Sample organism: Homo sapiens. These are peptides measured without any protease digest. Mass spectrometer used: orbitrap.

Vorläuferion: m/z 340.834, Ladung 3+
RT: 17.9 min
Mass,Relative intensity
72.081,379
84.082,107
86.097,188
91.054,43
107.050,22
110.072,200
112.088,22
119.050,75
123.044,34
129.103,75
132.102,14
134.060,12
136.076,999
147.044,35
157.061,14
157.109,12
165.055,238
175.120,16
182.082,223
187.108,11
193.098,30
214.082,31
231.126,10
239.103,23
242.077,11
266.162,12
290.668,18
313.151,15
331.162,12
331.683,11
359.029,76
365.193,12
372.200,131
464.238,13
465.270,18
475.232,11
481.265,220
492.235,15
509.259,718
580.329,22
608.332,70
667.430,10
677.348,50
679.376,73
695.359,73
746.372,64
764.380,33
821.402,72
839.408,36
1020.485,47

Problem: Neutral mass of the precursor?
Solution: Neutral mass: 1019.480 Da; formula: (m/z − 1.00728) × 3.

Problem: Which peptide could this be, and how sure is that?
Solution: RGTGHVSSGY (0.99)

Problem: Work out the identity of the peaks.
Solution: immonium V 72.081, immonium H 110.072, immonium R-NH3 112.088, immonium Y 136.076, y1 182.082, internal-VS 187.108, y2 239.103, internal-VSSG 331.162, b4 372.200, a5 481.265, b5-NH3 492.235, b5 509.259, a6 580.329, b6 608.332, b7-H2O 677.348, b7 695.359, b8-H2O 764.380, b9-H2O 821.402, b9 839.408, precursor 1020.485

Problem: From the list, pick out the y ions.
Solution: y1 and y2.

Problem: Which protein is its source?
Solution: Serine/threonine-protein phosphatase 4 regulatory subunit 3A (PPP4R3A, Q6IN85), residues 22 to 31.

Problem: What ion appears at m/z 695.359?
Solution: The signal at m/z 695.359 corresponds to b7, namely the first 7 residues (RGTGHVS), charge 1+.

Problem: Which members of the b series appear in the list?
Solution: b4, b5, b6, b7 and b9.